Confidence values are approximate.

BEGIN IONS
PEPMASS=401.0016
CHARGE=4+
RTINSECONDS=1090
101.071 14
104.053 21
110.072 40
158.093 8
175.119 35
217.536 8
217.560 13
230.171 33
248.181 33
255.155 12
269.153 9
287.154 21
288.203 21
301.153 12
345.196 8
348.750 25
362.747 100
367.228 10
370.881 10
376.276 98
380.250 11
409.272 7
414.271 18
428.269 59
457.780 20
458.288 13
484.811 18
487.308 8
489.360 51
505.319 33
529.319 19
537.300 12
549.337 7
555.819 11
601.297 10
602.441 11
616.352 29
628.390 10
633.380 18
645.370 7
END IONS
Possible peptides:
1. (tmt)-K(tmt)HMLQEK(tmt) | 99%
Theoretical neutral mass: 1599.9739 Da
Cleavages seen: 5 of 6
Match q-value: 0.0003
Species: Rattus norvegicus
Precursor neutral mass: 1599.977 Da
Stretches of unproven order: K1-H2
Fragment ions: 362.747: b2++; 376.276: y1; 428.269: b3++; 110.072: H immonium; 230.171: intact tag; 505.319: y2; 616.352: y3-NH3; 104.053: M immonium; 484.811: b4++; 633.380: y3; 101.071: Q immonium; 487.308: y2-H2O

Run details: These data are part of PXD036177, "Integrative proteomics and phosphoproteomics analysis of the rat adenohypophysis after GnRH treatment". Taxonomy: Rattus norvegicus. Sample details: material: adenohypophysis; multiplexed conditions: negative control and GnRH (gonadorelin) treated. Protease: trypsin. Instrument used: Q Exactive HF. Fragmentation used: HCD.